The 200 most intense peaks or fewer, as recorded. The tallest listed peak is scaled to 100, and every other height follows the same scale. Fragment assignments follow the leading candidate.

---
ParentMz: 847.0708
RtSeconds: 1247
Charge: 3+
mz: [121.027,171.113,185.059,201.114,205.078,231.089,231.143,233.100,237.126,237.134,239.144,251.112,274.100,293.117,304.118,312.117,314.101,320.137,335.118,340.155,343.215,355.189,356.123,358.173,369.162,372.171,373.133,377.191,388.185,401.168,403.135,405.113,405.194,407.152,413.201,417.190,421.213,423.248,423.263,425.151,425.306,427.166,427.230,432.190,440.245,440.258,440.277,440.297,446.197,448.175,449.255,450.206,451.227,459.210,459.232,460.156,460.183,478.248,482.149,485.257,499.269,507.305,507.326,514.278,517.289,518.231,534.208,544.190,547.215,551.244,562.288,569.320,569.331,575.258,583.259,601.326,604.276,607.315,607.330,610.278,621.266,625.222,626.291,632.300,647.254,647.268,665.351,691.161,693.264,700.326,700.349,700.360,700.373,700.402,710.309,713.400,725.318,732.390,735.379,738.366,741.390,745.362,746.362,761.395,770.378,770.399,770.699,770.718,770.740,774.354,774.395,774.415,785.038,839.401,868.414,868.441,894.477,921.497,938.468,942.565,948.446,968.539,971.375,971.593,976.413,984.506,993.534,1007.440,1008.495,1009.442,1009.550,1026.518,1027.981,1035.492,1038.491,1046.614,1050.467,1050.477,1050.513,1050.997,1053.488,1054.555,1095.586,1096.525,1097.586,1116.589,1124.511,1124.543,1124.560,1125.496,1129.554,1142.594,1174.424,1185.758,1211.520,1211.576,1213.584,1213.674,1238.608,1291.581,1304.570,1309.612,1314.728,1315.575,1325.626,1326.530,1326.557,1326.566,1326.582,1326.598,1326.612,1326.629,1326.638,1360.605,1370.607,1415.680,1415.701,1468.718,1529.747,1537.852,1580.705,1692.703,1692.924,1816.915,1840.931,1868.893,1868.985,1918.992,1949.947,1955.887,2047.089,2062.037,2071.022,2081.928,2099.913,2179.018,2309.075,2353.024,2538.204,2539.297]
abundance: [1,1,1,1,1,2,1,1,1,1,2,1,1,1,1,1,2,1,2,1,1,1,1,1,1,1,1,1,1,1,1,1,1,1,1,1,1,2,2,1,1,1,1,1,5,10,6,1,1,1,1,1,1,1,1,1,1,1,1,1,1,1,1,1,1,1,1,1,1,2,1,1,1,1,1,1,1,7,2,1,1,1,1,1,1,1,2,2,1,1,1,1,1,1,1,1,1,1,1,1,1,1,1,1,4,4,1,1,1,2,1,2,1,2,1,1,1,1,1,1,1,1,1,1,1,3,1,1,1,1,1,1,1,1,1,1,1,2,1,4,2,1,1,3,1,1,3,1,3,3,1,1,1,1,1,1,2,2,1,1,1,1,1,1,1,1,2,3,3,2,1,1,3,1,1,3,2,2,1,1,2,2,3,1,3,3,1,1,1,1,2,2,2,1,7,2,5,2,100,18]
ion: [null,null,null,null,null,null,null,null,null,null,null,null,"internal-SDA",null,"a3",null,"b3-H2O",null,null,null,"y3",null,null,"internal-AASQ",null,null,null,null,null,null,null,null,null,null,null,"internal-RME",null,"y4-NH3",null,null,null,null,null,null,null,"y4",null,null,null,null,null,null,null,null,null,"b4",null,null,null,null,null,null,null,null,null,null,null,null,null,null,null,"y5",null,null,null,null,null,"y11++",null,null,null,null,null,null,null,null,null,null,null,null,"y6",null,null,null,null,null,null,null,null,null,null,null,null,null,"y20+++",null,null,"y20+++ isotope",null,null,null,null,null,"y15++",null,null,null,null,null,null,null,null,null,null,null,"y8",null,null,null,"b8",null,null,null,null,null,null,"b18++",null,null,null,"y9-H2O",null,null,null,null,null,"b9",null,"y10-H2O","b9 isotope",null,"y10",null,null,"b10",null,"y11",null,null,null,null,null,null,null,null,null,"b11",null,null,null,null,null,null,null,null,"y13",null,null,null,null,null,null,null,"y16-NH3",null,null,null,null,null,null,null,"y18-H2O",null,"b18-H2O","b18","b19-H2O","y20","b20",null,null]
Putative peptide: DDTQFVRFDSDAASQRMEPRAP [0.99]
Calculated mass: 2538.1557 Da
Precursor error: +13.7 ppm
Bond coverage: 14 of 21
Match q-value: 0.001
From protein: HLA class I histocompatibility antigen, A alpha chain (HLA-A, P04439)
Location: 53-74
Taxon: Homo sapiens
Measured neutral mass: 2538.191 Da
Order not fixed by the main ion series: T3-Q4, F5-R7, A13-S14, Q15-R16, A21-P22

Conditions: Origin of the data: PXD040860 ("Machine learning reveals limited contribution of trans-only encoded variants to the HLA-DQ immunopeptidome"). The specimen is from Homo sapiens. No digest: the peptides were measured without adding a protease. Spectra from TripleTOF 5600.